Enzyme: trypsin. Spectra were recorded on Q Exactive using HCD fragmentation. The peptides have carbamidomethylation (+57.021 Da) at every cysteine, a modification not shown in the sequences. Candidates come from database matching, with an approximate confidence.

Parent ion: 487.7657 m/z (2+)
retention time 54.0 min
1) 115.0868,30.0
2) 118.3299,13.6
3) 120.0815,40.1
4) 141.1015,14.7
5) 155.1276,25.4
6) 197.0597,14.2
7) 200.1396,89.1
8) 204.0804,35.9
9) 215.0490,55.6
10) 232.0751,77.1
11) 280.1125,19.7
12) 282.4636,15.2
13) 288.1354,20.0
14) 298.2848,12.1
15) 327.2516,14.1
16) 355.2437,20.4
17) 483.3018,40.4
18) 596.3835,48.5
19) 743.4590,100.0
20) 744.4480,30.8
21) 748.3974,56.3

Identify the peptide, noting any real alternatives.
ACFLGATVK(+8.01)
Match confidence: very strong, 99%

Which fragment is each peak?
y1 155.1276 | y3 355.2437 | y5 483.3018 | y6 596.3835 | y7 743.4590 | b2 232.0751 | a2 204.0804 | immonium F 120.0815

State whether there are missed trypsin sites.
No.

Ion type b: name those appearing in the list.
b2.

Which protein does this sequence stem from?
L-2-hydroxyglutarate dehydrogenase, mitochondrial (L2HGDH, Q9H9P8), residues 375 to 383.

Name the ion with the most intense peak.
The m/z 743.4590 peak is y7, meaning the last 7 residues (FLGATVK), charge 1+.